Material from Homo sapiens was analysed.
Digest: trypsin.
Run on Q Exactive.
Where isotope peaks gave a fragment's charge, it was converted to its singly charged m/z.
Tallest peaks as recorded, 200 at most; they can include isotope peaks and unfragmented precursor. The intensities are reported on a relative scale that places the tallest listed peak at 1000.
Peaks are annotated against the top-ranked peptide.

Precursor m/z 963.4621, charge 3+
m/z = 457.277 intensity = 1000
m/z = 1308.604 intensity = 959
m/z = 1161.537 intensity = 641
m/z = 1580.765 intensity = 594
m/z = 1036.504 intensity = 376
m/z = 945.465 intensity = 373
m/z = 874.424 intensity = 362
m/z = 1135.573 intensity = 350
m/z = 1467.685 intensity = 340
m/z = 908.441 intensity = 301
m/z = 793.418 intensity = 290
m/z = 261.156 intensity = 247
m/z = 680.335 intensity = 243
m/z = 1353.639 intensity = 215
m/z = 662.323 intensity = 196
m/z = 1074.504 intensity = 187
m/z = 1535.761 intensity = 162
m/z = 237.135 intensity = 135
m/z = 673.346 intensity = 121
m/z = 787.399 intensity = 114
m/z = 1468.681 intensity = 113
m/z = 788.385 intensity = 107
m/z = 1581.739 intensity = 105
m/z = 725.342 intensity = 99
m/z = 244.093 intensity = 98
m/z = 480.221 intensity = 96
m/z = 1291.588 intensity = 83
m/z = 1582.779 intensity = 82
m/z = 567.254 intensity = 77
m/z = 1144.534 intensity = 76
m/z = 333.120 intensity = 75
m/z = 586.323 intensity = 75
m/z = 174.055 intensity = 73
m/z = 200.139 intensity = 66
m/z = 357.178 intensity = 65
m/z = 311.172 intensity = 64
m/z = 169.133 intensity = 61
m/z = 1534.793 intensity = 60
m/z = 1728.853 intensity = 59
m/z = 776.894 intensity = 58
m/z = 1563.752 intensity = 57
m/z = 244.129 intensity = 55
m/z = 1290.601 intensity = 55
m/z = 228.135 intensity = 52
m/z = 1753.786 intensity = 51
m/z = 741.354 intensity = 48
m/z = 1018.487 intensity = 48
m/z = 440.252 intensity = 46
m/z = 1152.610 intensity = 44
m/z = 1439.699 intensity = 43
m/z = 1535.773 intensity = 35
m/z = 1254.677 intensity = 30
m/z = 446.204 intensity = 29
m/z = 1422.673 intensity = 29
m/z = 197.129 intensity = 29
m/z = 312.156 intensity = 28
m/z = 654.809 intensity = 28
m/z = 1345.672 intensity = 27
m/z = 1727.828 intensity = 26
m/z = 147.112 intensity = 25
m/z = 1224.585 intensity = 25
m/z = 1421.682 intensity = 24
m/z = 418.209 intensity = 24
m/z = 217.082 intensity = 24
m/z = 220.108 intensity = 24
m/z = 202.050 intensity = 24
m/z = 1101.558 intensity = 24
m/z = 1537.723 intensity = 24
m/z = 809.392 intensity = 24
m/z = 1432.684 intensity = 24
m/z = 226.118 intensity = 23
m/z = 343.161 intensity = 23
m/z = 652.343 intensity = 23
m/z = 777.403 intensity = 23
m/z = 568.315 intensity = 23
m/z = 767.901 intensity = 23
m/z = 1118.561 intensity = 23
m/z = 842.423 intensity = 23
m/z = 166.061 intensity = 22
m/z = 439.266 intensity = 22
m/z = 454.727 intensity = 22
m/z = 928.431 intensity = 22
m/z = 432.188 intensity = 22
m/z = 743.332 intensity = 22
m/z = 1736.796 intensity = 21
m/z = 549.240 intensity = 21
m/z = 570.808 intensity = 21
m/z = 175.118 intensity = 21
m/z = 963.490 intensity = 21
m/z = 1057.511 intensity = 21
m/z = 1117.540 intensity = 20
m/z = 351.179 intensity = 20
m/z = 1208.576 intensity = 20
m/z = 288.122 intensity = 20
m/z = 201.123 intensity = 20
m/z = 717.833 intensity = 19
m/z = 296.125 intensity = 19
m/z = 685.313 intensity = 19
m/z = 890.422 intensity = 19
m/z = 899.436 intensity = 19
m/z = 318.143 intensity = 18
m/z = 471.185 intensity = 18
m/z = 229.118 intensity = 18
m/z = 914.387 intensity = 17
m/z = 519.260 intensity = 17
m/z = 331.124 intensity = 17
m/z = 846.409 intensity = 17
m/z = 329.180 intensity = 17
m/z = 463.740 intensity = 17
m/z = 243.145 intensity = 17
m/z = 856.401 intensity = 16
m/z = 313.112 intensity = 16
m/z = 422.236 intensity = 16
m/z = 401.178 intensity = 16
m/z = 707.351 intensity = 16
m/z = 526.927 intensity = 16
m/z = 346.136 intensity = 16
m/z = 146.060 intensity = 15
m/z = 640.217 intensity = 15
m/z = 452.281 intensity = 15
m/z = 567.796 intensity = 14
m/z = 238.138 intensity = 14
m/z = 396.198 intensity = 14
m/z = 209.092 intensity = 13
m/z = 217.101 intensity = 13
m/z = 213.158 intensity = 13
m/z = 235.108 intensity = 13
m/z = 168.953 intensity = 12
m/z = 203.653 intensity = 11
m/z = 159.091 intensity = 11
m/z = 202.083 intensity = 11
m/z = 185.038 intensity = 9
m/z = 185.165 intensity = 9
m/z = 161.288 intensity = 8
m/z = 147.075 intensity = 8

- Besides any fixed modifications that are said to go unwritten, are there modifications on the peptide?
  Yep: dioxidation on W11.

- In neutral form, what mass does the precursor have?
  With 1.00728 as the proton mass, (m/z − 1.00728) × 3 = 2887.364 Da.

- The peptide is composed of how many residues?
  Number of residues: 25.

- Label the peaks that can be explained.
  147.112  y1
159.091  imm(W)
169.133  PV-CO internal
197.129  PV internal
200.139  QV-CO internal
201.123  SI internal
202.083  SN internal
217.082  ES internal
228.135  QV internal
229.118  LD internal
235.108  FS internal
237.135  b2
238.138  b2 isotope
243.145  y2-H2O
244.093  NE internal
244.129  y2-NH3
261.156  y2
311.172  PVN internal
313.112  NES-H2O internal
318.143  VW[Dioxidation] internal
331.124  NES internal
333.120  W[Dioxidation]N internal
343.161  DQV internal
351.179  b3
357.178  LDQ internal
432.188  VW[Dioxidation]N internal
439.266  y4-H2O
440.252  y4-NH3
446.204  QVW[Dioxidation] internal
454.727  b8^2+
457.277  y4
480.221  b4
549.240  b5-H2O
567.254  b5
568.315  y5-H2O
586.323  y5
652.343  a6
654.809  y12^2+
662.323  b6-H2O
673.346  y6
680.335  b6
725.342  b12-H2O^2+
787.399  y7
793.418  b7
874.424  y8
899.436  b15-NH3^2+
908.441  b8
928.431  y9-NH3
945.465  y9
1018.487  b9-H2O
1036.504  b9
1074.504  y10
1118.561  b10-NH3
1135.573  b10
1161.537  y11
1290.601  y12-H2O
1291.588  y12-NH3
1308.604  y12
1353.639  b11
1421.682  y13
1422.673  y13 isotope
1439.699  a12
1467.685  b12
1468.681  b12 isotope
1563.752  b13-NH3
1580.765  b13
1727.828  b14
1736.796  y15-NH3
1753.786  y15

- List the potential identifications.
  VHNESILDQVW[Dioxidation]NIFSEASNSEPVNK
Probability: 90%

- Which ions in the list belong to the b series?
  b2, b3, b4, b5, b6, b7, b8, b9, b10, b11, b12, b13 and b14.

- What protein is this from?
  Cell growth-regulating nucleolar protein (LYAR, Q9NX58), residues 124 to 148.

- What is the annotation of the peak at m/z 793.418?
  The identity of the m/z 793.418 peak is b7: the first 7 residues (VHNESIL), charge 1+.

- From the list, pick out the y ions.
  y1, y2, y4, y5, y6, y7, y8, y9, y10, y11, y12, y13 and y15.